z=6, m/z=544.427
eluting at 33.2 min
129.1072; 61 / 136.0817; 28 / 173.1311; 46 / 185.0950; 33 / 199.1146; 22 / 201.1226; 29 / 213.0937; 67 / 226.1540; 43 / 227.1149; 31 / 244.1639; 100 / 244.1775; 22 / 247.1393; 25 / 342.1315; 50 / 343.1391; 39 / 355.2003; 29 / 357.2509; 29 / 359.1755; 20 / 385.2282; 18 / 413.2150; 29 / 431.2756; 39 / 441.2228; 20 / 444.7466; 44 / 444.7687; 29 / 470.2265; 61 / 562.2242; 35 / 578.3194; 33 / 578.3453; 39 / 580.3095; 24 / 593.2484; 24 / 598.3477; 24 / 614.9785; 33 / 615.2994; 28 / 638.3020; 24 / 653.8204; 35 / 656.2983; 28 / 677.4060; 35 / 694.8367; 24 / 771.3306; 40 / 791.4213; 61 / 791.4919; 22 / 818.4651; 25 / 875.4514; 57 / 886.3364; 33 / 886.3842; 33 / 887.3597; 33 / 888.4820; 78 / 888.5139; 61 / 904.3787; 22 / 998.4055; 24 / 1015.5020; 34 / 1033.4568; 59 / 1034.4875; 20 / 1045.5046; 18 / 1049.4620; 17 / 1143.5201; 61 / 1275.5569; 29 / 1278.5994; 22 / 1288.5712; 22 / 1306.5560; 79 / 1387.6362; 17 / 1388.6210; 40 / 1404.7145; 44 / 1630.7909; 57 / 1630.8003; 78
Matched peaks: y2 +PK 244.1639 | y3 +I 357.2509 | y9 1033.4568 | y12 +DKK 1404.7145 | y14 +PE 1630.8003 | y16^3+ +PD 614.9785 | b2 +KP 226.1540 | b3 +E 355.2003 | b4 +D 470.2265 | b5 +W 656.2983 | b6 +D 771.3306 | b7 +D 886.3364 | b9 +KE 1143.5201 | b10 +Y 1306.5560 | y9-H2O 1015.5020 | y12-NH3 1387.6362 | b5-H2O 638.3020 | b10-H2O 1288.5712 | int PED 342.1315
Plausible peptides: {"KPEDWDDKEYIPDPEDKKPEGYDDIPK": "very strong"}
Mods: none
Matched intensity: 36%
Backbone bonds with an ion: 14 of 26
Measured neutral mass: 3260.518 Da
Residues the ladder does not order: K1-P2, K8-E9, P12-D13, P14-E15, D16-K18, P19-D24, P26-K27

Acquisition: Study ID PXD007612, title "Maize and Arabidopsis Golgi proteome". Organisms in this study: Arabidopsis thaliana and Zea mays. Digestion was done with trypsin. The mass spectrometer used for acquisition was TripleTOF 5600.